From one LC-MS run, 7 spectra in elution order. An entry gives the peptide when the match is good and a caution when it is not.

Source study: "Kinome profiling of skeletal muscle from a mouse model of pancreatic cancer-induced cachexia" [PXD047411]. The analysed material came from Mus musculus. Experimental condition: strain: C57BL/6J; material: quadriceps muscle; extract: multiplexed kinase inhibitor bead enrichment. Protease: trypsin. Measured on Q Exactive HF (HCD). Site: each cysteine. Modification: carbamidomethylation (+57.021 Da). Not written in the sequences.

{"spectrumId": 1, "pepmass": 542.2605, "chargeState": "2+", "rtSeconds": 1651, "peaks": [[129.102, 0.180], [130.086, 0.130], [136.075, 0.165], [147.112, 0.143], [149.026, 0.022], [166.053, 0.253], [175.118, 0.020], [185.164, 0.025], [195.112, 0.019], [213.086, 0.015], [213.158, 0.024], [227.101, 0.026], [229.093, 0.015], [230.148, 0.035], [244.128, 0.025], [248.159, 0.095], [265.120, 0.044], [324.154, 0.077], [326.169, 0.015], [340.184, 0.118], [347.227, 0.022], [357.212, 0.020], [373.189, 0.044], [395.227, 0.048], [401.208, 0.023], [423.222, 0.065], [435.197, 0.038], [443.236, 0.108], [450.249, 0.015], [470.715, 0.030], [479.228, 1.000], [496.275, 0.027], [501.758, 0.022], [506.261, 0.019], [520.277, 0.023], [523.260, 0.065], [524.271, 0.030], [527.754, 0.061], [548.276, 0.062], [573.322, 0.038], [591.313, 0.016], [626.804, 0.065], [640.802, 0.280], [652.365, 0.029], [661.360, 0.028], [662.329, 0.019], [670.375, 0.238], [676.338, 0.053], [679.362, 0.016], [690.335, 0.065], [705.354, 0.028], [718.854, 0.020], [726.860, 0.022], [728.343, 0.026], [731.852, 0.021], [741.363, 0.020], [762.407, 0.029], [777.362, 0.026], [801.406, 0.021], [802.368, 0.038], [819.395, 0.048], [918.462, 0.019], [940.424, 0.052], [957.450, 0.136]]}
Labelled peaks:
| m/z | ion |
|---|---|
| 166.053 | y(1)+ +M(ox) |
| 265.120 | y(2)+ +V |
| 244.128 | b(2)+ +KD |
| 357.212 | b(3)+ +L |
| 520.277 | b(4)+ +Y |
| 591.313 | b(5)+ +A |
| 705.354 | b(6)+ +N |
| 819.395 | b(7)+ +N |
| 918.462 | b(8)+ +V |
| 227.101 | b(2)-NH3+ |
| 340.184 | b(3)-NH3+ |
| 802.368 | b(7)-NH3+ |
| 136.075 | Imm-Y |
Assignment: KDLYANNVM(ox)
Match confidence: 0.99
Other contenders: none found
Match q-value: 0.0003
Species: Mus musculus
Measured neutral mass: 1082.506 Da

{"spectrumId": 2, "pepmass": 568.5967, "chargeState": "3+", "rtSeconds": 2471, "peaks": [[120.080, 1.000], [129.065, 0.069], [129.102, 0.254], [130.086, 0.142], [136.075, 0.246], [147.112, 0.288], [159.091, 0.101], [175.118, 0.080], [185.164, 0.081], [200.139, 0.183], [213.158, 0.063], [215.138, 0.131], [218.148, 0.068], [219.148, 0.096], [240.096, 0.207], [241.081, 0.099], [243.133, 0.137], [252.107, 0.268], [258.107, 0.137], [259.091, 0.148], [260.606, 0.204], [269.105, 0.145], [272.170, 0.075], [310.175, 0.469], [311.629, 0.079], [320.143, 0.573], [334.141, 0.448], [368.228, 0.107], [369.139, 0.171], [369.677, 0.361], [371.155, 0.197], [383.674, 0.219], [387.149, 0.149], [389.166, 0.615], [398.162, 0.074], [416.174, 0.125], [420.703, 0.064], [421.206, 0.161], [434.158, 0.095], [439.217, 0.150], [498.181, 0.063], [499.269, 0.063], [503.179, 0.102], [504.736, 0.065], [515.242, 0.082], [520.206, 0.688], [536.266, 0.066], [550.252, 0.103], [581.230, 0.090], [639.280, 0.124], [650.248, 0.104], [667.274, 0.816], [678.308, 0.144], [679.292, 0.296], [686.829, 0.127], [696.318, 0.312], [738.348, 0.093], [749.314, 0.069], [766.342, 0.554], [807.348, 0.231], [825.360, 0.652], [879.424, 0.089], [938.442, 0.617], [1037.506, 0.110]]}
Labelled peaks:
| m/z | ion |
|---|---|
| 147.112 | y(1)+ +K |
| 310.175 | y(2)+ +Y |
| 439.217 | y(3)+ +E |
| 696.318 | y(5)+ +QE |
| 825.360 | y(6)+ +E |
| 938.442 | y(7)+ +L |
| 1037.506 | y(8)+ +V |
| 252.107 | b(2)+ +NH |
| 389.166 | b(3)+ +H |
| 520.206 | b(4)+ +M |
| 260.606 | b(4)++ |
| 667.274 | b(5)+ +F |
| 334.141 | b(5)++ |
| 766.342 | b(6)+ +V |
| 383.674 | b(6)++ |
| 879.424 | b(7)+ +L |
| 504.736 | b(8)++ +E |
| 129.102 | y(1)-H2O+ |
| 130.086 | y(1)-NH3+ |
| 421.206 | y(3)-H2O+ |
| 550.252 | y(4)-H2O+ |
| 678.308 | y(5)-H2O+ |
| 679.292 | y(5)-NH3+ |
| 807.348 | y(6)-H2O+ |
| 371.155 | b(3)-H2O+ |
| 503.179 | b(4)-NH3+ |
| 650.248 | b(5)-NH3+ |
| 749.314 | b(6)-NH3+ |
| 639.280 | a(5)+ |
| 738.348 | a(6)+ |
| 185.164 | int VL-CO |
| 213.158 | int VL |
| 215.138 | int LE-CO |
| 240.096 | int EQ-H2O |
| 241.081 | int EE-H2O |
| 243.133 | int LE |
| 258.107 | int EQ |
| 259.091 | int EE |
| 269.105 | int HM |
| 369.139 | int EQE-H2O |
| 387.149 | int EQE |
| 416.174 | int HMF |
| 515.242 | int HMFV |
| 120.080 | Imm-F |
| 136.075 | Imm-Y |
Assignment: NHHMFVLEQEEYK
Match confidence: 0.99
Other contenders: none found
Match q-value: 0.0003
Measured neutral mass: 1702.768 Da

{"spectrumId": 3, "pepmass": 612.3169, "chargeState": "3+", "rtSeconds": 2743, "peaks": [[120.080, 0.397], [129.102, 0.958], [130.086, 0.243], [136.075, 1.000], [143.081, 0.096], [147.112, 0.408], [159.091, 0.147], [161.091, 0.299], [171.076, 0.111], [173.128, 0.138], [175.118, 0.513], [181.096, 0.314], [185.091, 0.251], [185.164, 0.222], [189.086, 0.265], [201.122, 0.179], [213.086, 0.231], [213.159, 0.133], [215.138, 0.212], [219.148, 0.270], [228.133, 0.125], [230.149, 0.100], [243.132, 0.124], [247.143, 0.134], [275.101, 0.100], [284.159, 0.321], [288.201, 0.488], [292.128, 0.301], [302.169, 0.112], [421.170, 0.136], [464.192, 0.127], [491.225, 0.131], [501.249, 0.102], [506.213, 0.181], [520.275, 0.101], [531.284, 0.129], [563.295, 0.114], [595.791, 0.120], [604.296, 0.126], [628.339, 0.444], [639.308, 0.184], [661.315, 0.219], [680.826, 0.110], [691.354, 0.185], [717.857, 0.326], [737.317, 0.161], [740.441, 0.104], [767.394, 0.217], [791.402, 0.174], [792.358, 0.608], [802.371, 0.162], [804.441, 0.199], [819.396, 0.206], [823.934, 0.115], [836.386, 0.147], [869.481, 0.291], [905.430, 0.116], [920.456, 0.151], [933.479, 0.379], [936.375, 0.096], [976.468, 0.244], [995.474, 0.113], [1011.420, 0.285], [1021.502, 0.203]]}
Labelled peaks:
| m/z | ion |
|---|---|
| 147.112 | y(1)+ +K |
| 792.358 | y(8)+ |
| 920.456 | y(9)+ +K |
| 1021.502 | y(10)+ +T |
| 604.296 | y(11)++ +W |
| 661.315 | y(12)++ +N |
| 717.857 | y(13)++ +L |
| 767.394 | y(14)++ +V |
| 823.934 | y(15)++ +L |
| 189.086 | b(2)+ +TS |
| 302.169 | b(3)+ +L |
| 129.102 | y(1)-H2O+ |
| 130.086 | y(1)-NH3+ |
| 201.122 | y(2)-NH3+ |
| 171.076 | b(2)-H2O+ |
| 284.159 | b(3)-H2O+ |
| 161.091 | a(2)+ |
| 159.091 | Imm-W |
Assignment: TSLVLNWTKPEHD(-h2o)GGAK
Match confidence: 0.65
Other contenders: TSLVLNWTKPE(-h2o)HDGGAK (0.15)
Positional isomers that this scan does not fully resolve.
Species: Mus musculus
Measured neutral mass: 1833.929 Da

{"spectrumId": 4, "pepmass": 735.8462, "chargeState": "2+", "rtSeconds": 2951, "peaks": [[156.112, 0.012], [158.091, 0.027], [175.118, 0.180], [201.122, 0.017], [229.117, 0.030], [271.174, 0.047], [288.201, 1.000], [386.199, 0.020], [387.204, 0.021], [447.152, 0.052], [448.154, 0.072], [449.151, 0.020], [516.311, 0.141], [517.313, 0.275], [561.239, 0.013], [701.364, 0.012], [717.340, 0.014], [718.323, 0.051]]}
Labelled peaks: none made
Assignment: no reliable match
Measured neutral mass: 1469.678 Da

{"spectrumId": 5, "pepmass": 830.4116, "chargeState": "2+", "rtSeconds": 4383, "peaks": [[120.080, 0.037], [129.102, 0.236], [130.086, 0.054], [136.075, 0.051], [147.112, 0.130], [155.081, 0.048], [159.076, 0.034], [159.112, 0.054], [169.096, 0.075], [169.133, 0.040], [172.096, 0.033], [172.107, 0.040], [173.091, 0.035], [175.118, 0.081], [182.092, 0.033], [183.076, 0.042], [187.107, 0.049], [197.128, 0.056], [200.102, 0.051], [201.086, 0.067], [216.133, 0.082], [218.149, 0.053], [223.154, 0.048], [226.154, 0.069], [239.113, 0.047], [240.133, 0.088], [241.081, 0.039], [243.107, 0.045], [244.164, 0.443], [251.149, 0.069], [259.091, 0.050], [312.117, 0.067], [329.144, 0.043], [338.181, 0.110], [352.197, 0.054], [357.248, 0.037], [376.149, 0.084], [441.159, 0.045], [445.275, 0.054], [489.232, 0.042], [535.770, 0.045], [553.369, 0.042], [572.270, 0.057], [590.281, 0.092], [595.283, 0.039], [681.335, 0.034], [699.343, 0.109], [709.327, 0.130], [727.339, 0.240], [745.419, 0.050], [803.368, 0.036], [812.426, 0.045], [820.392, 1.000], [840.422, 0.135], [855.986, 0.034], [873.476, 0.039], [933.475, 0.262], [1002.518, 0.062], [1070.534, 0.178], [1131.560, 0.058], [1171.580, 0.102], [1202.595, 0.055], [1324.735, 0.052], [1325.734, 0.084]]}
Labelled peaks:
| m/z | ion |
|---|---|
| 175.118 | y(1)+ +R |
| 338.181 | y(2)+ +Y |
| 595.283 | y(5)+ +GAE |
| 820.392 | y(7)+ +PQ |
| 933.475 | y(8)+ +L |
| 1070.534 | y(9)+ +H |
| 535.770 | y(9)++ |
| 1171.580 | y(10)+ +T |
| 376.149 | b(3)+ +EYT(-h2o) |
| 489.232 | b(4)+ +L |
| 590.281 | b(5)+ +T |
| 727.339 | b(6)+ +H |
| 840.422 | b(7)+ +L |
| 803.368 | y(7)-NH3+ |
| 572.270 | b(5)-H2O+ |
| 709.327 | b(6)-H2O+ |
| 699.343 | a(6)+ |
| 812.426 | a(7)+ |
| 169.133 | int T(-h2o)L-CO |
| 173.091 | int AE-CO |
| 183.076 | int AE-H2O |
| 197.128 | int T(-h2o)L |
| 201.086 | int AE |
| 223.154 | int HL-CO |
| 239.113 | int TH |
| 251.149 | int HL |
| 352.197 | int LTH |
| 136.075 | Imm-Y |
Assignment: EYT(-h2o)LTHLPQGAEYR
Match confidence: 0.55
Other contenders: E(-h2o)YTLTHLPQGAEYR (0.30)
Positional isomers that this scan does not fully resolve.
Measured neutral mass: 1658.809 Da

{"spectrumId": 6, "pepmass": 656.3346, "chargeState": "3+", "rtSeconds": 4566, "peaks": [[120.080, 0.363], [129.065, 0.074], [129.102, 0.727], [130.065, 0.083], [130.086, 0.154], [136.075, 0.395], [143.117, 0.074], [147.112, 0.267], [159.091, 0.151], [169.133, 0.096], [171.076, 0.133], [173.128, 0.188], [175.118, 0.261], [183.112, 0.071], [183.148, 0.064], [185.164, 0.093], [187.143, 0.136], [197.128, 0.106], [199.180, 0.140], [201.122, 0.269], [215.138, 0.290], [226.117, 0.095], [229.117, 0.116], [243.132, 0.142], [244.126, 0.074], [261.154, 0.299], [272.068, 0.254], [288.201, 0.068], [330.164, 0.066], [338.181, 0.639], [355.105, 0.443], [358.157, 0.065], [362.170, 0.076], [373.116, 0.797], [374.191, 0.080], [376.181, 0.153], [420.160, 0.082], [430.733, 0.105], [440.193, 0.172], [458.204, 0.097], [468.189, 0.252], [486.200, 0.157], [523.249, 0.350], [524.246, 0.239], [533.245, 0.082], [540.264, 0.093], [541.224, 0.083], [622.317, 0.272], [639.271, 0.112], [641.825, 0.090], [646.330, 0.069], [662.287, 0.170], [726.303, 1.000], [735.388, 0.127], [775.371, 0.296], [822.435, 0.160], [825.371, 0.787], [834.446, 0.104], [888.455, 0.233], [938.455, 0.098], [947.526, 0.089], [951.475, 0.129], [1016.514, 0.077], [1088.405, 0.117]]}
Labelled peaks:
| m/z | ion |
|---|---|
| 147.112 | y(1)+ +K |
| 261.154 | y(2)+ +N |
| 376.181 | y(3)+ +D |
| 523.249 | y(4)+ +F |
| 622.317 | y(5)+ +V |
| 822.435 | y(7)+ +SL |
| 951.475 | y(8)+ +E |
| 243.132 | b(2)+ +LE |
| 662.287 | b(6)+ |
| 775.371 | b(7)+ +L |
| 888.455 | b(8)+ +L |
| 1016.514 | b(9)+ +Q |
| 129.102 | y(1)-H2O+ |
| 130.086 | y(1)-NH3+ |
| 244.126 | y(2)-NH3+ |
| 215.138 | a(2)+ |
| 330.164 | int ESL |
| 362.170 | int VFD |
| 420.160 | int GD(-h2o)HQ |
| 120.080 | Imm-F |
Assignment: LEGD(-h2o)HQLLQESLVFDNK
Match confidence: 0.85
Other contenders: none found
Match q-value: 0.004
Species: Mus musculus
Measured neutral mass: 1965.982 Da

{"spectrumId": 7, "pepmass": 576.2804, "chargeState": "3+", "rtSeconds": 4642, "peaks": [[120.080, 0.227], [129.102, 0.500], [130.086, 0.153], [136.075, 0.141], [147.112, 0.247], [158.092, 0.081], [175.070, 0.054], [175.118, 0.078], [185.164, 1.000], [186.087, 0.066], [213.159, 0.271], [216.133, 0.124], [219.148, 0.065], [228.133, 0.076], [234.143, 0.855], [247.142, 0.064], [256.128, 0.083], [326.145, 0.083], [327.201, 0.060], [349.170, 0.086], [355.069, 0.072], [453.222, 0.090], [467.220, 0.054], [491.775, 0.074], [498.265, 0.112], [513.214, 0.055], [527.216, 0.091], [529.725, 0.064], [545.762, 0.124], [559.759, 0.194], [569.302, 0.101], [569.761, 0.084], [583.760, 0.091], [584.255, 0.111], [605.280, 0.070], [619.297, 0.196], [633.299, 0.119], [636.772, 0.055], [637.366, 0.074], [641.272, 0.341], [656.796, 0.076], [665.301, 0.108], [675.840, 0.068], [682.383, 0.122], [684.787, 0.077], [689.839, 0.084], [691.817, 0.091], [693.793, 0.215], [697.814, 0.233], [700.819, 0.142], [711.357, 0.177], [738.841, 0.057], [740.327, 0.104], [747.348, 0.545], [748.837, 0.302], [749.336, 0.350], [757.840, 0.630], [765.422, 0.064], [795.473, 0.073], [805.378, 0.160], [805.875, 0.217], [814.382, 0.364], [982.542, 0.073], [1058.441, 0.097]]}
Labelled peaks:
| m/z | ion |
|---|---|
| 147.112 | y(1)+ +K |
| 234.143 | y(2)+ +S |
| 349.170 | y(3)+ +D |
| 1058.441 | y(9)+ |
| 529.725 | y(9)++ |
| 665.301 | y(12)++ +SAI |
| 700.819 | y(13)++ +A |
| 757.840 | y(14)++ +N |
| 814.382 | y(15)++ +L |
| 213.159 | b(2)+ +VL |
| 327.201 | b(3)+ +N |
| 129.102 | y(1)-H2O+ |
| 130.086 | y(1)-NH3+ |
| 216.133 | y(2)-H2O+ |
| 691.817 | y(13)-H2O++ |
| 748.837 | y(14)-H2O++ |
| 805.378 | y(15)-H2O++ |
| 805.875 | y(15)-NH3++ |
| 185.164 | a(2)+ |
| 158.092 | int NA-CO |
| 186.087 | int NA |
| 228.133 | int LN |
| 120.080 | Imm-F |
| 749.336 | y(14)-H2O++ isotope |
Assignment: VLNASAIPEGQFIDSK with a calcium ion in place of two protons (+37.947 Da); the site is not settled
Match confidence: 0.90
Other contenders: none found
Measured neutral mass: 1725.819 Da